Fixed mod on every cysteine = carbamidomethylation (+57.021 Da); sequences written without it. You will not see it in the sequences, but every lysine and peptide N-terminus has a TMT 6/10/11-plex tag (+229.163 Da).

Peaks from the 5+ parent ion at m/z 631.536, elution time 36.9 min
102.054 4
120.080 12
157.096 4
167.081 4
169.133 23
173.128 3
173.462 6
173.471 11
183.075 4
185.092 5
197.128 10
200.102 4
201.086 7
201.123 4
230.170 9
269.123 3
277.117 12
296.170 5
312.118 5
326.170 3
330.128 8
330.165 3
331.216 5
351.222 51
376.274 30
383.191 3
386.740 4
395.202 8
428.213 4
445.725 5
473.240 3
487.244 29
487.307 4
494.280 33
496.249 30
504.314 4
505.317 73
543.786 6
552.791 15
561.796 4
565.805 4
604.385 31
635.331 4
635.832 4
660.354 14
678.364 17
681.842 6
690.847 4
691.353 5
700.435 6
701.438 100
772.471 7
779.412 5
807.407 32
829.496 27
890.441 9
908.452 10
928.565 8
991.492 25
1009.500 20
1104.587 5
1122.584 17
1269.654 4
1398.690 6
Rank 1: TYPSETTLFEVAQSIEAEVGAPVEK, 99%
PTMs: only the fixed ones; Explained intensity: 80%; Cleavages seen: 16 of 24; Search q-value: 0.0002
Matched peaks: immonium E 102.054, immonium F 120.080, int(VG) 157.096, int(PS-H2O) 167.081, int(PV-CO) 169.133, int(SI-CO) 173.128, int(EA-H2O) 183.075, int(PS) 185.092, int(PV) 197.128, int(AQ) 200.102, int(EA) 201.086, int(SI) 201.123, cleaved tag 230.170, int(FE) 277.117, int(EAE-H2O) 312.118, int(PVE) 326.170, int(EAE) 330.128, int(SIE) 330.165, b1 331.216, y4^2 351.222, y1 376.274, y5^2 386.740, int(EVAQ) 428.213, y2-H2O 487.307, b2 494.280, y2 505.317, y3 604.385, b4-H2O 660.354, b4 678.364, y4 701.438, y5 772.471, a5 779.412, b5 807.407, y6 829.496, b6-H2O 890.441, b6 908.452, y7 928.565, b7-H2O 991.492, b7 1009.500, b8 1122.584, b9 1269.654, b10 1398.690

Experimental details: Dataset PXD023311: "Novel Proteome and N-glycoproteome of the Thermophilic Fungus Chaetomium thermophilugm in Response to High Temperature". The analysed material came from Thermochaetoides thermophila. Recorded for this sample: strain: CGMCC 3.17990; material: mycelium; medium: CCM medium; time: 3 days growth; temperature: 30, 50 and 55 °C mixed in one TMT set; fraction: 15. The protease used was trypsin. The peptide ions were fragmented by HCD; the mass spectrometer was Q Exactive Plus.